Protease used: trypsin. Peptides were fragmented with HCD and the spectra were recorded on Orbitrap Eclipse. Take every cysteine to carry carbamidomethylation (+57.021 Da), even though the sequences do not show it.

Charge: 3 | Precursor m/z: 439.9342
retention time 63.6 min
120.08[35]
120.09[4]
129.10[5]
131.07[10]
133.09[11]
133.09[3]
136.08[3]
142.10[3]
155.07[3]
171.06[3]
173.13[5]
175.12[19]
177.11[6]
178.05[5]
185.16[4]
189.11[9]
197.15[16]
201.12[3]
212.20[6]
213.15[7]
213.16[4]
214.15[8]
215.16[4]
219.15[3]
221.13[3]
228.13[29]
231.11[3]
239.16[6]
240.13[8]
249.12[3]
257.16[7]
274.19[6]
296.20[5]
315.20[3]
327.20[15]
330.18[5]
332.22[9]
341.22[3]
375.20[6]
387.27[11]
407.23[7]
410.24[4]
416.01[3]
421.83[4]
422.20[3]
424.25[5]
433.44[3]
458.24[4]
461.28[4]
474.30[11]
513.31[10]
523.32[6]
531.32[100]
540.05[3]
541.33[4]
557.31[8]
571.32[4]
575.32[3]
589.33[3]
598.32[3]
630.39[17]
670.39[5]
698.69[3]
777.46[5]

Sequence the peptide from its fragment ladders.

Precursor at m/z 439.9342 and 3+, hence neutral mass 1316.781 Da.

The y-ion series, read from the C-terminus, with a start of 19.018 (water plus a proton):
y1 175.12: +156.10 = R
y2 274.19: +99.07 = V
y3 387.27: +113.08 = L/I
y4 474.30: +87.03 = S
y5 531.32: +57.02 = G
y6 630.39: +99.07 = V
y7 777.46: +147.07 = F
Last y ion to MH+: 540.33 = a gap that this step does not resolve

We read the b series from the N-terminus, starting from a proton (1.007):
b2 228.13: +227.12 = tentatively A + R, or L/I + N, or Q + V, order unknown
b3 327.20: +99.07 = V
b5 541.33: +214.13 = tentatively L/I + T, order unknown

Reading, N- to C-terminus: (227.12 Da)V(214.13 Da)FVGSLVR (unresolved stretches are given as masses). I and L are not distinguished.

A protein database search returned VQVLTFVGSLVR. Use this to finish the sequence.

The gap of 227.12 is VQ, calculated 227.127.
The gap of 214.13 is LT, calculated 214.132.
Peptide mass: 1316.782 Da (calculated).

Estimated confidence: secure
What each peak is: {"y1": 175.12, "y2": 274.19, "y3": 387.27, "y4": 474.30, "y5": 531.32, "y6": 630.39, "y7": 777.46, "b2": 228.13, "b3": 327.20, "b5": 541.33, "y2-17": 257.16, "y5-18": 513.31, "b5-18": 523.32, "b6-18": 670.39, "internal SL-28": 173.13, "internal VL-28": 185.16, "internal SL": 201.12, "internal VL": 213.16, "internal TF-28": 221.13, "internal TF-18": 231.11, "internal TF": 249.12, "internal QVL": 341.22, "internal VLTF": 461.28, "immonium F": 120.08}